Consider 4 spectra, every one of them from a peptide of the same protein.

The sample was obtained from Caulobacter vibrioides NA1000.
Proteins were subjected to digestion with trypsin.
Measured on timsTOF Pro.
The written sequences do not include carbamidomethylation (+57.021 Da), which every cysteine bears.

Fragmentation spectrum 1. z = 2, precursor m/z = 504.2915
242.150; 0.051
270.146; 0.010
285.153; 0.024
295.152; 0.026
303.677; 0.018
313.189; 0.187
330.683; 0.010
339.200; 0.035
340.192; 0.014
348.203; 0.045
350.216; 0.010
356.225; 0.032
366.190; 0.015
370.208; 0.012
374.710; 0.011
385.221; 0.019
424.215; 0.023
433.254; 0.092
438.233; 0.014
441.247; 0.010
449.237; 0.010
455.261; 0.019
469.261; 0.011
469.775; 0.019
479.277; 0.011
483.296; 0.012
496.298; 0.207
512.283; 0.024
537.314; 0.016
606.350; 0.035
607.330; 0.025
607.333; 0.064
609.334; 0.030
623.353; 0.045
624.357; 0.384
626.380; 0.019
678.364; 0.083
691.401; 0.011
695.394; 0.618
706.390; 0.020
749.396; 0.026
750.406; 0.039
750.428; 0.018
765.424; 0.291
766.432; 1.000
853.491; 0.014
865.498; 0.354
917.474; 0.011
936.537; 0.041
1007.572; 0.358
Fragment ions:
496.298  y_4
624.357  y_5
695.394  y_6
348.203  y_6^2+
766.432  y_7
865.498  y_8
433.254  y_8^2+
936.537  y_9
242.150  b_3
313.189  b_4
512.283  b_6
295.152  y_2-NH3
366.190  y_3-NH3
479.277  y_4-NH3
607.330  y_5-NH3
678.364  y_6-NH3
1007.572  precursor
370.208  internal-VAAQ
Best match: AAVAAQIAHR
Estimated probability: 99%
Alternative assignments: none found

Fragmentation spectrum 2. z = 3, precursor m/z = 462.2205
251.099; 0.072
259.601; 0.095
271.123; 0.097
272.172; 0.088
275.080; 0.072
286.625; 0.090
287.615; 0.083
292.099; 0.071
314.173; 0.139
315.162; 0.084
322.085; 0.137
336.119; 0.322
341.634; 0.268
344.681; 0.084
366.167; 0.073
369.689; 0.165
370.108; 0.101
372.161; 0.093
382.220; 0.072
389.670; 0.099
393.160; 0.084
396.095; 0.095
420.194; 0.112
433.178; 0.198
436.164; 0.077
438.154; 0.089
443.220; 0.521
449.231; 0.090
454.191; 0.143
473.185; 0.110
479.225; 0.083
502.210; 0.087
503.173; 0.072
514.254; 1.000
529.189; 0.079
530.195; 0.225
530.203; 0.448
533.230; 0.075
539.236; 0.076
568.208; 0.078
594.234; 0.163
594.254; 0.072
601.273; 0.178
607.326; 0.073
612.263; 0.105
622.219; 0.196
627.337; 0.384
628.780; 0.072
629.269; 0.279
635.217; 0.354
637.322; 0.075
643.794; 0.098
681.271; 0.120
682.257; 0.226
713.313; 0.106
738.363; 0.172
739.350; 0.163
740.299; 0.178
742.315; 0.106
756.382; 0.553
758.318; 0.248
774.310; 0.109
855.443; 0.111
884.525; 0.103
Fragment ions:
443.220  y_3
514.254  y_4
627.337  y_5
314.173  y_5^2+
756.382  y_6
855.443  y_7
473.185  b_4
530.203  b_5
629.269  b_6
758.318  b_7
738.363  y_6-H2O
739.350  y_6-NH3
369.689  y_6-H2O^2+
292.099  b_3-H2O
740.299  b_7-H2O
601.273  a_6
336.119  internal-DYG
Best match: GHDYGVEIAHMR
Estimated probability: 99%
Alternative assignments: none found

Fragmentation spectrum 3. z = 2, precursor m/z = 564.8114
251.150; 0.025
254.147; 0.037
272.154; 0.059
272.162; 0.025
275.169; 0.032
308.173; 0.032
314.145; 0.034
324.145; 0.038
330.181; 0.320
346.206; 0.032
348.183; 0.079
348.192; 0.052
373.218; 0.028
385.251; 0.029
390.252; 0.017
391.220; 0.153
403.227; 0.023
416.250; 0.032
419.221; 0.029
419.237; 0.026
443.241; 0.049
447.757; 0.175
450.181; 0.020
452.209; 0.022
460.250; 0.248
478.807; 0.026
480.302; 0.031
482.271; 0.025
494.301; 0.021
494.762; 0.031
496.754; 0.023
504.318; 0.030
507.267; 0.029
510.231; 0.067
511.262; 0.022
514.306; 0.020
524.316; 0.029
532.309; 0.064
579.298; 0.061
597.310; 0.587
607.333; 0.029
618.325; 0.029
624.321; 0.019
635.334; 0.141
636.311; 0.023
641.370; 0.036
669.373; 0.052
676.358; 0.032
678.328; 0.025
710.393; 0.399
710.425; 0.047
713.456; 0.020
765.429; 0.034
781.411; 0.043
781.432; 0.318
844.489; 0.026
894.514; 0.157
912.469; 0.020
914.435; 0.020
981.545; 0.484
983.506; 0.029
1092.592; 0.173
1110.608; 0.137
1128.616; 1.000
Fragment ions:
275.169  y_3
346.206  y_4
403.227  y_5
460.250  y_6
597.310  y_7
710.393  y_8
781.432  y_9
391.220  y_9^2+
894.514  y_10
447.757  y_10^2+
981.545  y_11
348.192  b_3
419.221  b_4
532.309  b_5
669.373  b_6
482.271  y_11-H2O^2+
330.181  b_3-H2O
514.306  b_5-H2O
504.318  a_5
1128.616  precursor
251.150  internal-LH
254.147  internal-SLA-H2O
272.162  internal-SLA
308.173  internal-LHG
Best match: FSLALHGGAGAK
Estimated probability: 99%
Alternative assignments: none found

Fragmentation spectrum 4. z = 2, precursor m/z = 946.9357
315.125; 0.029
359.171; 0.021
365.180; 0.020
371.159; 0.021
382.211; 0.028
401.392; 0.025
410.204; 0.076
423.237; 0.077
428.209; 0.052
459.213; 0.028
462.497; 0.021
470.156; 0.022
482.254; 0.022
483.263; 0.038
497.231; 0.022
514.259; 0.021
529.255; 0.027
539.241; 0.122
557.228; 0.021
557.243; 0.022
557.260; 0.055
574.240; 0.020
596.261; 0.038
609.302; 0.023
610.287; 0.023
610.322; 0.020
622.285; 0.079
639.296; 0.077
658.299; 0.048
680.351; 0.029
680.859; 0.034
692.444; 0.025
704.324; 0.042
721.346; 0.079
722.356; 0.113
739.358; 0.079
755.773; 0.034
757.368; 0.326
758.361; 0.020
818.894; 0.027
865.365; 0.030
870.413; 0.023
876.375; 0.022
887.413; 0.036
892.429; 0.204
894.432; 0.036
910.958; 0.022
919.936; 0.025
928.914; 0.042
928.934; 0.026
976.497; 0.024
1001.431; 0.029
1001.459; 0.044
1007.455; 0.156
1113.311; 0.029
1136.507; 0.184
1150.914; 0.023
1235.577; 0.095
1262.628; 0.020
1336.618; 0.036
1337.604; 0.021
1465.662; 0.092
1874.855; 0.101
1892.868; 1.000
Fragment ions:
423.237  y_3
680.351  y_5
892.429  y_7
1007.455  y_8
1136.507  y_9
1235.577  y_10
1336.618  y_11
1465.662  y_12
315.125  b_3
428.209  b_4
557.260  b_5
658.299  b_6
757.368  b_7
1001.431  b_9
410.204  b_4-H2O
539.241  b_5-H2O
739.358  b_7-H2O
1892.868  precursor
Best match: EQGLETVEDPDAWFTR
Estimated probability: 99%
Alternative assignments: none found

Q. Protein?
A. Isoaspartyl peptidase (CCNA_00096, A0A0H3C578).

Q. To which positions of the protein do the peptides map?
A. FSLALHGGAGAK (6-17), GHDYGVEIAHMR (19-30), EQGLETVEDPDAWFTR (130-145), AAVAAQIAHR (221-230).

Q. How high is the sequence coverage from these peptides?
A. The peptides cover 50 of the 292 residues, i.e. 17%.